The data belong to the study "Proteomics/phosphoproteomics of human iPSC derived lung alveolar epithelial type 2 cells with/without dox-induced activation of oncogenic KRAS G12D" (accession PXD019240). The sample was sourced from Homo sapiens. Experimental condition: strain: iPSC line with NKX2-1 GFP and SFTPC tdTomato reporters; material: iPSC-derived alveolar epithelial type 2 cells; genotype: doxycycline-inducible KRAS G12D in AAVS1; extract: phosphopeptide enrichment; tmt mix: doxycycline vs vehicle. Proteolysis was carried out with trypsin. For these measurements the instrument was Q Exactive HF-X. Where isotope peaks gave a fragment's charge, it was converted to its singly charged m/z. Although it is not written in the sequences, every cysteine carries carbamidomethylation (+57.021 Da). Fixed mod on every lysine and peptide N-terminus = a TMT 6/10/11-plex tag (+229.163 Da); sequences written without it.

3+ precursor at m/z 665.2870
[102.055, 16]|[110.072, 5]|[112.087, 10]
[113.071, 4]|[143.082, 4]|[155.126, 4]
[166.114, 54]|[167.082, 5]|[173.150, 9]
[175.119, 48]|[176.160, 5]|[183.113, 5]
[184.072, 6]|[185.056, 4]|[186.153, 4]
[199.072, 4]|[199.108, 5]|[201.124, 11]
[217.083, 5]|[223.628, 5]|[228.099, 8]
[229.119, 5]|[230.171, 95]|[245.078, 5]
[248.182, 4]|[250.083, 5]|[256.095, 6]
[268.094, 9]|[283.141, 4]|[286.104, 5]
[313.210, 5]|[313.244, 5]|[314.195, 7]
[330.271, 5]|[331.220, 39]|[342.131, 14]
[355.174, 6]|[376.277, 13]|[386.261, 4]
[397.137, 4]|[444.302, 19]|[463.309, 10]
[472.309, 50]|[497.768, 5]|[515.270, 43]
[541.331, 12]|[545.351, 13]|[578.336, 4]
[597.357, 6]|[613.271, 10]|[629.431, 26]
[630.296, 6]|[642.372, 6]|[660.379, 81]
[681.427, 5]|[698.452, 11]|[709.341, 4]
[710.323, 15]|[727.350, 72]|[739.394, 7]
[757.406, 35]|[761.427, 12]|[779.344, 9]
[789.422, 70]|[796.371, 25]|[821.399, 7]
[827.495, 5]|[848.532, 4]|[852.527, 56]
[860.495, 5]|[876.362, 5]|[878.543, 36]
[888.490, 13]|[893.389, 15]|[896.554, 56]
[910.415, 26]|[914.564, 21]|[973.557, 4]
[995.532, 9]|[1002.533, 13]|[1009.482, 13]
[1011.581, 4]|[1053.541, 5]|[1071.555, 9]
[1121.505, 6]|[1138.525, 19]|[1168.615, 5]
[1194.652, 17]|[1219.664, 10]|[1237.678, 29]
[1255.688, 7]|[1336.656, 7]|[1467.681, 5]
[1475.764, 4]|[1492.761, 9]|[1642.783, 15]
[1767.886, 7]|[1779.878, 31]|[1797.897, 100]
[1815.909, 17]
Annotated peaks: y1 at 175.12, y2++ at 166.11, y3++ at 223.63, b1 at 331.22, b2 at 444.30, b3 at 545.35, b4 at 660.38, b5 at 789.42, b6 at 888.49, b7 at 1002.53, y2-H2O at 313.21, y2-NH3 at 314.20, y4-H3PO4 at 515.27, y5-H3PO4 at 630.30, y6-H3PO4 at 727.35, b4-H2O at 642.37, b8-H3PO4 at 1071.56, b9-H3PO4 at 1168.62, a5 at 761.43, a6 at 860.50, immonium E at 102.06, immonium R-NH3 at 112.09, tag ion at 230.17
Likeliest peptide: TLTDEVNS(ph)PDS(ph)DRR
Est. probability: 0.99
Could also be: none found
Mods: phosphorylation on S8 and phosphorylation on S11 | Molecular formula: C71[13C]4H127N22[15N]O36P2 | Theoretical neutral mass: 1992.8394 Da | Matched intensity: 40% | Cleavages seen: 10 of 13 | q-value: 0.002 | Protein: SWI/SNF complex subunit SMARCC2 (SMARCC2, Q8TAQ2) | Species: Homo sapiens | Stretches of unproven order: S8-S11